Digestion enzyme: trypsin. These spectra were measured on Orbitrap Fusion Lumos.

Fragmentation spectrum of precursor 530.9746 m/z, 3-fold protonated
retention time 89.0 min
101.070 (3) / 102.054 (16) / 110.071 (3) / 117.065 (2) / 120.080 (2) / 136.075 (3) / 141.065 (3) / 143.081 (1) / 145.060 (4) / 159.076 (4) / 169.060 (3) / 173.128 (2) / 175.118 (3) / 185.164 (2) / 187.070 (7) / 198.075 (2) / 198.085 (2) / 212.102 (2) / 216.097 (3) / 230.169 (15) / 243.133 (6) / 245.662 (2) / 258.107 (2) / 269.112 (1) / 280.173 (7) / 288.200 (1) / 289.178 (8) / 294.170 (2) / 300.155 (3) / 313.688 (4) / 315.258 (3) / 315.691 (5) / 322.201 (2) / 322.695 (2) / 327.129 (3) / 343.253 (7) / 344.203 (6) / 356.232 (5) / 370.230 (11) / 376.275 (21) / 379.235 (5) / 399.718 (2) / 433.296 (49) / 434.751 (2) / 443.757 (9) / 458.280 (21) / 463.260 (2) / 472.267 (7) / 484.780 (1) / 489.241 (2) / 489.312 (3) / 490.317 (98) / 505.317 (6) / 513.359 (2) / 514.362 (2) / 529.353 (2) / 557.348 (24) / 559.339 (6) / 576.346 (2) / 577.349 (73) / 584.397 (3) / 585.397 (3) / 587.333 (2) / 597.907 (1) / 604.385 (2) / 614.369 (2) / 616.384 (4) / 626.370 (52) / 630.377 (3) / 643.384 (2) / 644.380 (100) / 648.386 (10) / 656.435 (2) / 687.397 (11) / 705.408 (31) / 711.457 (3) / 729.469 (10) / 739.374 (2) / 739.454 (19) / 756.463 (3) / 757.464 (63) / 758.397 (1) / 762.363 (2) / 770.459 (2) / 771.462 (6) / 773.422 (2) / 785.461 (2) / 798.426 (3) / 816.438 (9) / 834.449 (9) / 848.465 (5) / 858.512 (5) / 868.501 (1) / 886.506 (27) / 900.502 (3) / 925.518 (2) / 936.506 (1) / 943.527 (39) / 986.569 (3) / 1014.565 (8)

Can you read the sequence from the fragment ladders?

Since the precursor at m/z 530.9746 has charge 3+, its neutral mass is 1589.902 Da.

y fragments, read from the C-terminus, starting with one water and one proton (19.018):
y1 376.275: +357.257 = K(+229.16)
y2 433.296: +57.021 = G
y3 490.317: +57.021 = G
y4 577.349: +87.032 = S
y5 648.386: +71.037 = A
y6 705.408: +57.022 = G
y7 834.449: +129.041 = E
Mass difference, last y ion to MH+: 756.46 = unidentified residues

The b series is read from the N-terminus and starts from a proton (1.007):
b1 343.253: +342.246 = L/I with the terminal +229.16
b2 458.280: +115.027 = D
b3 557.348: +99.068 = V
b4 644.380: +87.032 = S
b5 757.464: +113.084 = L/I
b6 886.506: +129.042 = E
b7 943.527: +57.021 = G
b8 1014.565: +71.038 = A

Result: [TMT6plex]-IDVSIEGASGGK[TMT6plex], 1589.903 Da (calculated). Caveat: nothing in these steps tells L from I.

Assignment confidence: confident
Peaks accounted for: {"imm(E)": 102.054, "int SG-CO": 117.065, "int AS-H2O": 141.065, "int SG": 145.060, "int AS": 159.076, "int EG-H2O": 169.060, "int EG": 187.070, "int GAS-H2O": 198.085, "int GAS": 216.097, "tag ion": 230.169, "int IE": 243.133, "y3(2+)": 245.662, "int EGA": 258.107, "y4-H2O(2+)": 280.173, "y4(2+)": 289.178, "int IEG": 300.155, "a1": 315.258, "y5-H2O(2+)": 315.691, "b1": 343.253, "y6-H2O(2+)": 344.203, "y1": 376.275, "y2": 433.296, "b2": 458.280, "y3": 490.317, "a3": 529.353, "b3": 557.348, "y4-H2O": 559.339, "y4": 577.349, "a4": 616.384, "b4-H2O": 626.370, "y5-H2O": 630.377, "b4": 644.380, "y5": 648.386, "y6-H2O": 687.397, "y6": 705.408, "a5": 729.469, "b5-H2O": 739.454, "b5": 757.464, "y7-H2O": 816.438, "y7": 834.449, "a6": 858.512, "b6-H2O": 868.501, "b6": 886.506, "b7-H2O": 925.518, "b7": 943.527, "a8": 986.569, "b8": 1014.565}